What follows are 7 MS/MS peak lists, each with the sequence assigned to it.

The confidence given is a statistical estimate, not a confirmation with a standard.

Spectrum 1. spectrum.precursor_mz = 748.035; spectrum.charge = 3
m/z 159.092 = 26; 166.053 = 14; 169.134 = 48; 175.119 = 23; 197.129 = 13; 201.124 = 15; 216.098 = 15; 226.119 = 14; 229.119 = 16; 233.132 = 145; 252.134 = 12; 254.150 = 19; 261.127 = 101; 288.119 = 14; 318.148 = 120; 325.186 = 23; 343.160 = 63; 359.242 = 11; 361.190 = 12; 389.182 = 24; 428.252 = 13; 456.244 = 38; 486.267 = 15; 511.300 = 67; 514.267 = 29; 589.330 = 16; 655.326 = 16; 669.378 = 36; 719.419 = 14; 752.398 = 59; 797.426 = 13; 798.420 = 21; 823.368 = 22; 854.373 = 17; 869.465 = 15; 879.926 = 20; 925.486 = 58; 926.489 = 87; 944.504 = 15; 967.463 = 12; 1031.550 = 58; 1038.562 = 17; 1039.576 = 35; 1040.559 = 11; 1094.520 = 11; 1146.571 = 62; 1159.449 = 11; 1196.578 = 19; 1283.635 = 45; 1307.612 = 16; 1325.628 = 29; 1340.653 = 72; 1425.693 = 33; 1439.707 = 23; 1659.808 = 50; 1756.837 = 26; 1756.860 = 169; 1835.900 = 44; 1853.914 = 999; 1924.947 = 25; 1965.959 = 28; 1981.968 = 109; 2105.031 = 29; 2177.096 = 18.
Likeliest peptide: M[Oxidation]IGAPPGYVGHDSGGQLTEALR [99%]
Chemical formula: C96H152N28O32S; Theoretical neutral mass: 2241.0848 Da; Cleavages seen: 14 of 21; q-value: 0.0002; Order not shown by the fragments: M1-I2, G7-Y8, G14-L17, T18-E19, A20-L21
Peak labels: 175.119: y1; 197.129: b2-CH4SO; 226.119: internal GAP; 233.132: a2; 252.134: internal PPG; 254.150: b3-CH4SO; 261.127: b2; 318.148: b3; 325.186: b4-CH4SO; 359.242: y3; 361.190: a4; 389.182: b4; 514.267: internal PPGYV; 589.330: y5; 944.504: y9; 1031.550: y10; 1146.571: y11; 1283.635: y12; 1340.653: y13; 1439.707: y14; 1659.808: y16; 1756.860: y17; 1835.900: y18-H2O; 1853.914: y18; 1924.947: y19; 1981.968: y20

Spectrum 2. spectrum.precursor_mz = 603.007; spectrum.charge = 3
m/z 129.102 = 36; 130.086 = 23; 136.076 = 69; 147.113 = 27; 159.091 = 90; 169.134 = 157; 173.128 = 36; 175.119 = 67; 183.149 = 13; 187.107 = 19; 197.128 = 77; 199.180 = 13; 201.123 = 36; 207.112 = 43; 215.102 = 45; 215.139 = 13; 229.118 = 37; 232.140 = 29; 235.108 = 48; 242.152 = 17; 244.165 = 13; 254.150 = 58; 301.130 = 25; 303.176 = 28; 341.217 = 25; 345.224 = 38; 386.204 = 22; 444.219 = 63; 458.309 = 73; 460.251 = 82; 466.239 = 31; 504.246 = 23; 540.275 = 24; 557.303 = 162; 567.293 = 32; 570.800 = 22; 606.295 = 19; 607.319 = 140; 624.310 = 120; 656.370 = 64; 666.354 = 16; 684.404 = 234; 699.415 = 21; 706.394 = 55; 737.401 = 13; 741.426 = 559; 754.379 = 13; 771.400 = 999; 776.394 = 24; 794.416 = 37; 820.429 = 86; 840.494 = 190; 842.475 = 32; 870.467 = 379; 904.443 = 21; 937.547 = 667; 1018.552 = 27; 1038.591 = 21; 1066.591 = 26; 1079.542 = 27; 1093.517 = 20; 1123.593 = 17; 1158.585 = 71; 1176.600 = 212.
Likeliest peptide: RTGEIVDVPVGPELLGR [99%]
Chemical formula: C79H135N23O25; Theoretical neutral mass: 1805.9999 Da; Cleavages seen: 12 of 16; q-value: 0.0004; Order not shown by the fragments: R1-E4, P12-E13
Peak labels: 169.134: internal VP-CO; 175.119: y1; 187.107: internal VD-CO; 197.128: internal VP; 215.102: internal VD; 232.140: y2; 254.150: internal PVG; 345.224: y3; 386.204: b7++; 444.219: b4; 458.309: y4; 540.275: b5-NH3; 557.303: b5; 656.370: b6; 666.354: b13-H2O++; 684.404: y6; 741.426: y7; 754.379: b7-NH3; 771.400: b7; 840.494: y8; 842.475: a8; 870.467: b8; 937.547: y9; 1038.591: a10; 1066.591: b10

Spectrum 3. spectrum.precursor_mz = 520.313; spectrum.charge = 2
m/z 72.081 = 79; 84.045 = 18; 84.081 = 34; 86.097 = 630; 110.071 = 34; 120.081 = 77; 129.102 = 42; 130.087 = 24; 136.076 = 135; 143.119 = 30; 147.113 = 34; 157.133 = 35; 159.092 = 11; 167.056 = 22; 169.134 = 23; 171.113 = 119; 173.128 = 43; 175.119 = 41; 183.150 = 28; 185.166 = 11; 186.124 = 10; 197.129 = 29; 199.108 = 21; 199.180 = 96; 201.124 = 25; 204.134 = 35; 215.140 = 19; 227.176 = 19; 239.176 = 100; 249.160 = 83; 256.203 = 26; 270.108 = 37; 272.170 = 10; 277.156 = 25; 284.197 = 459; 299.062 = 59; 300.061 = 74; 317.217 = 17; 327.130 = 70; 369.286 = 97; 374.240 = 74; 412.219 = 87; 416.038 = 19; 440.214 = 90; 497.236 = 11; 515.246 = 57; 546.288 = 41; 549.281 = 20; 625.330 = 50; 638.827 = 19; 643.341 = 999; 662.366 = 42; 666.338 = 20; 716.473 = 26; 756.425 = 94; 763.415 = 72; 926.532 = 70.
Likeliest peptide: IGLIPGDGIGK [99%]
Chemical formula: C47H82N12O14; Theoretical neutral mass: 1038.6073 Da; Cleavages seen: 9 of 10; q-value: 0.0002; Order not shown by the fragments: G6-D7
Peak labels: 84.081: immonium K-NH3; 86.097: immonium L/I; 129.102: y1-H2O; 130.087: y1-NH3; 143.119: a2; 147.113: y1; 171.113: b2; 186.124: y2-H2O; 199.180: internal LI-CO; 204.134: y2; 227.176: internal LI; 256.203: a3; 270.108: internal PGD; 284.197: b3; 317.217: y3; 327.130: internal PGDG; 374.240: y4; 440.214: internal PGDGI; 497.236: internal PGDGIG; 546.288: y6; 625.330: y7-H2O; 643.341: y7; 756.425: y8; 926.532: y10

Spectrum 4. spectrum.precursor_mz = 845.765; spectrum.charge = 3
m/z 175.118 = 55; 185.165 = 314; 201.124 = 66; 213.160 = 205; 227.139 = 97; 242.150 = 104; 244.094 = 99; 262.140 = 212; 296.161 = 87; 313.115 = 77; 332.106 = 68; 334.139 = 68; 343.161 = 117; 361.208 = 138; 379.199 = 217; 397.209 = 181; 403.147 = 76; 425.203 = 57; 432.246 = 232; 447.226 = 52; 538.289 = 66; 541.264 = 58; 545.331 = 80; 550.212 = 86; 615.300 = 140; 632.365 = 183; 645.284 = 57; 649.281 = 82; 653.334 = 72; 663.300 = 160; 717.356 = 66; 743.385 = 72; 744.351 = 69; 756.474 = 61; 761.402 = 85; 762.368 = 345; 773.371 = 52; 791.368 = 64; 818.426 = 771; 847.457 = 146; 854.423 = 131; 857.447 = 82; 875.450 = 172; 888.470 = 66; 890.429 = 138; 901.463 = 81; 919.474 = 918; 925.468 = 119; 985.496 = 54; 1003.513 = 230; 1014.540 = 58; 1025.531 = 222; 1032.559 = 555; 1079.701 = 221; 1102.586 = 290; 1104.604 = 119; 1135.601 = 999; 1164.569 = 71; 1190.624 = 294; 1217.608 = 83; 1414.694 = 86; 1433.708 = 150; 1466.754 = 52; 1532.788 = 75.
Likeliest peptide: IVTDDAFLQVDQSALTGESLAVDK [99%]
Chemical formula: C110H179N27O41; Theoretical neutral mass: 2534.2752 Da; Cleavages seen: 17 of 23; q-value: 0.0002; Order not shown by the fragments: I1-V2, T3-A6, S13-A14, D23-K24
Peak labels: 185.165: a2; 201.124: internal VT; 213.160: b2; 242.150: internal LQ; 244.094: internal DQ; 262.140: y2; 332.106: internal TDD; 334.139: internal DAF; 343.161: internal QVD; 361.208: y3; 403.147: internal TDDA; 432.246: y4; 447.226: internal DAFL; 545.331: y5; 615.300: b6; 632.365: y6; 717.356: y14++; 744.351: b7-H2O; 761.402: y7; 762.368: b7; 818.426: y8; 847.457: a8; 857.447: b8-H2O; 875.450: b8; 901.463: y9-H2O; 919.474: y9; 985.496: b9-H2O; 1003.513: b9; 1014.540: y10-H2O; 1032.559: y10; 1102.586: b10; 1190.624: y12; 1217.608: b11; 1414.694: b13-H2O; 1433.708: y14; 1532.788: y15

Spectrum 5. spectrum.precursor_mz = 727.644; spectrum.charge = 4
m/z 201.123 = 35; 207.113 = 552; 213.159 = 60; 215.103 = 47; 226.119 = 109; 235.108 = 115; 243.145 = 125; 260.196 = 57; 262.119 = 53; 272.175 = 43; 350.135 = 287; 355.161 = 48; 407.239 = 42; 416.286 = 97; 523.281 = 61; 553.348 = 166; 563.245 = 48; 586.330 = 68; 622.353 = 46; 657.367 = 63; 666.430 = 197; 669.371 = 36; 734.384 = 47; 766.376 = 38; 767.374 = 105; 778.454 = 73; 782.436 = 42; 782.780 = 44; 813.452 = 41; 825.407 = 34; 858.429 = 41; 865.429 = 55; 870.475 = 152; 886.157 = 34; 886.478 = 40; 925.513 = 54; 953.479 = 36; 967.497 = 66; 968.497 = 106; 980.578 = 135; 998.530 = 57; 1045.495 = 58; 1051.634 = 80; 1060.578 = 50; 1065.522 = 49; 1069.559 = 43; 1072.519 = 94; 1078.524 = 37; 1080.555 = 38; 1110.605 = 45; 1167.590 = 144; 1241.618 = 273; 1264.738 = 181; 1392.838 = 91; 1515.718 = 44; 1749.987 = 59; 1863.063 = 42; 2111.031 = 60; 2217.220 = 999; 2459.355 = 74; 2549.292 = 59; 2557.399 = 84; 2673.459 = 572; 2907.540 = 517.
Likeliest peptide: SFDVNKPGAEIDELKGGVAGGSILHGVLK [99%]
Chemical formula: C129H211N35O41; Theoretical neutral mass: 2906.5502 Da; Cleavages seen: 17 of 28; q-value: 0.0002; Order not shown by the fragments: S1-F2, G8-E10, D12-L14, G16-V18, G20-I23, L28-K29
Peak labels: 201.123: internal SI; 207.113: a2; 213.159: internal VL; 215.103: internal DV; 226.119: internal PGA; 235.108: b2; 243.145: internal NK; 260.196: y2; 350.135: b3; 355.161: internal PGAE; 407.239: internal LHGV; 416.286: y4; 553.348: y5; 563.245: b5; 666.430: y6; 782.436: y24+++; 980.578: y10; 1045.495: b10; 1051.634: y11; 1060.578: y22++; 1264.738: y14; 1392.838: y15; 1515.718: b14; 1749.987: y18; 1863.063: y19; 2111.031: b22-H2O; 2217.220: y23; 2459.355: y25; 2549.292: b26; 2673.459: y27; 2907.540: parent

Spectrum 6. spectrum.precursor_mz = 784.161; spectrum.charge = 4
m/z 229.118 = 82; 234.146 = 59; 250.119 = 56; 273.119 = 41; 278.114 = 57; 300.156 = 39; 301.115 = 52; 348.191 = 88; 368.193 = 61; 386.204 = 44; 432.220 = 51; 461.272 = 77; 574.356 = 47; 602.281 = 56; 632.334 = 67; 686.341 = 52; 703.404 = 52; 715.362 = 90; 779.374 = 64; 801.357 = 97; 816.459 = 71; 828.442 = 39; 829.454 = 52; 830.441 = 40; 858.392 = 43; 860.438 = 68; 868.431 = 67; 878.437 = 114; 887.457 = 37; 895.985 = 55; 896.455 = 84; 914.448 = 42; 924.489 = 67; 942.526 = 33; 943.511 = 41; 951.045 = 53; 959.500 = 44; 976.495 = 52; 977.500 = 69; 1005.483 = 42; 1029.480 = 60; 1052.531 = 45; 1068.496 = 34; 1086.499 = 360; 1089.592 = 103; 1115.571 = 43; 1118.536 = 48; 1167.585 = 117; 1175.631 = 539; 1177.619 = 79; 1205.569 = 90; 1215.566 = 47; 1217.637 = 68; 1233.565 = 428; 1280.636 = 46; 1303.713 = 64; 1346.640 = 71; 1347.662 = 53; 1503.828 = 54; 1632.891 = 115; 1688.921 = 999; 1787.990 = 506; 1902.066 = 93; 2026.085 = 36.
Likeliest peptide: DLAKEEDIDGFLVGGASLKPEFVEIINSK [99%]
Chemical formula: C141H225N33O47; Theoretical neutral mass: 3132.6231 Da; Cleavages seen: 19 of 28; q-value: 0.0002; Order not shown by the fragments: D1-L2, K4-E6, G15-A16, S17-L18, P20-V23, S28-K29
Peak labels: 229.118: b2; 234.146: y2; 273.119: internal GGAS; 300.156: b3; 348.191: y3; 461.272: y4; 574.356: y5; 602.281: internal PEFVE; 686.341: b6; 703.404: y6; 715.362: internal PEFVEI; 801.357: b7; 816.459: y15++; 914.448: b8; 942.526: y18-NH3++; 951.045: y18++; 1029.480: b9; 1068.496: b10-H2O; 1086.499: b10; 1175.631: y10; 1205.569: a11; 1215.566: b11-H2O; 1233.565: b11; 1280.636: b24++; 1303.713: y11; 1346.640: b12; 1503.828: y13; 1688.921: y16; 1787.990: y17

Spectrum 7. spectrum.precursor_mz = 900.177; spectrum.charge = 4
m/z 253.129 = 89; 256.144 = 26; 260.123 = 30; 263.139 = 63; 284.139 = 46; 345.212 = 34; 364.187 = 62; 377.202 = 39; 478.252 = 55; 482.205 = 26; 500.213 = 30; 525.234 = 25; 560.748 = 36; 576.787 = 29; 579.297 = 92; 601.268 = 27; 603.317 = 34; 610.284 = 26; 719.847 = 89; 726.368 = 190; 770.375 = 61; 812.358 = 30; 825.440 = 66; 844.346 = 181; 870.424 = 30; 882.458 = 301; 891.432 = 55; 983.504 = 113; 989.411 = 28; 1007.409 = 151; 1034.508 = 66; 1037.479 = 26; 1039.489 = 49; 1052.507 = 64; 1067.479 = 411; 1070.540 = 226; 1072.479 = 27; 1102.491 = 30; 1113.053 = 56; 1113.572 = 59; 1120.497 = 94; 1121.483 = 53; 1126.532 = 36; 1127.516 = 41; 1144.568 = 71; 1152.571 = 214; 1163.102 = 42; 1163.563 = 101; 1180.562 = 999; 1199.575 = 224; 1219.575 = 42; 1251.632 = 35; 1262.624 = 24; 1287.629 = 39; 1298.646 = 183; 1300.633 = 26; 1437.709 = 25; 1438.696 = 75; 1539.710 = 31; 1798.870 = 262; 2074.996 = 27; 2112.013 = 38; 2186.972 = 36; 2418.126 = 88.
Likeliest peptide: FYTERDPSAIPWSETGADYIVESTGVFTTTEK [90%]
Chemical formula: C162H237N37O56; Theoretical neutral mass: 3596.6835 Da; Cleavages seen: 14 of 31; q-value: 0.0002; Order not shown by the fragments: F1-D6, P7-A9, P11-Y19, T30-K32
Peak labels: 256.144: internal PW-CO; 284.139: internal PW; 377.202: y3; 478.252: y4; 500.213: internal PWSE; 525.234: b9-H2O++; 579.297: y5; 726.368: y6; 812.358: b6; 825.440: y7; 882.458: y8; 983.504: y9; 1039.489: a9; 1067.479: b9; 1070.540: y10; 1152.571: a10; 1180.562: b10; 1199.575: y11; 1298.646: y12; 2186.972: b19; 2418.126: y22

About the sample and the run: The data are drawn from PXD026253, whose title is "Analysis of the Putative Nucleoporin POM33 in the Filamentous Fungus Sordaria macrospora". The sample originates from Sordaria macrospora. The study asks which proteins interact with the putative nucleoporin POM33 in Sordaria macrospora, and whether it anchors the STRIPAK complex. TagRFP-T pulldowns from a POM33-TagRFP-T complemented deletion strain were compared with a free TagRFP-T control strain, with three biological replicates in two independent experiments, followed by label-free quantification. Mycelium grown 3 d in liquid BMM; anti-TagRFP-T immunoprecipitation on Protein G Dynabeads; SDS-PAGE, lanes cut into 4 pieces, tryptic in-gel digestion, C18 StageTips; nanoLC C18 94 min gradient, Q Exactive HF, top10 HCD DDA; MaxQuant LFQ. Proteins were proteolysed with trypsin. Instrument = Q Exactive HF. Charge deconvolution was applied to those fragments whose charge was readable.